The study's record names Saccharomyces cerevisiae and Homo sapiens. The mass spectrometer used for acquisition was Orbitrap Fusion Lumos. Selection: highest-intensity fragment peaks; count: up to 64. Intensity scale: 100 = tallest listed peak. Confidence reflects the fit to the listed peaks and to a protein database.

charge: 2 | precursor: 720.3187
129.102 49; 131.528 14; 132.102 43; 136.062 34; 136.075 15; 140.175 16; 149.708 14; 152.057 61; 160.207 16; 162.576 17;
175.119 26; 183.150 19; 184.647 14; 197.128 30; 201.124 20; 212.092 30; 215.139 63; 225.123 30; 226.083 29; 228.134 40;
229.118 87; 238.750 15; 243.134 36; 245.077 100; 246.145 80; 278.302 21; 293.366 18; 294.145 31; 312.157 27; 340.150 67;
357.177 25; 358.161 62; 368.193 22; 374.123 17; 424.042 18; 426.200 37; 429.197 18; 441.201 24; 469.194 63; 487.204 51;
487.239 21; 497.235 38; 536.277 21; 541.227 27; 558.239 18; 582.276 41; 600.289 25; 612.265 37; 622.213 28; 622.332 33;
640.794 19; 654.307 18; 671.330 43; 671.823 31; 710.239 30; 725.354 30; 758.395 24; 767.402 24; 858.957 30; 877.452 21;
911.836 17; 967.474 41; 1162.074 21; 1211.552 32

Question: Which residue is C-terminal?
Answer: Leucine or isoleucine [L/I].

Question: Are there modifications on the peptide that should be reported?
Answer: Yes. Present: phosphorylation on S8.

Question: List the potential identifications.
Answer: ELDEIANS(+79.97)LENL [0.99]

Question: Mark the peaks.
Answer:
132.102: y1
246.145: y2
243.134: b2
358.161: b3
487.204: b4
600.289: b5
671.330: b6
228.134: y2-H2O
229.118: y2-NH3
357.177: y3-H2O
225.123: b2-H2O
340.150: b3-H2O
469.194: b4-H2O
582.276: b5-H2O
967.474: b9-H3PO4
215.139: a2
429.197: DEIA internal

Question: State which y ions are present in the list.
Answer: y1 and y2.

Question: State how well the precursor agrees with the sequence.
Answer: A theoretical m/z of 720.3187 puts the error at 0.0 ppm.

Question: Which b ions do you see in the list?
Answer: b2, b3, b4, b5 and b6.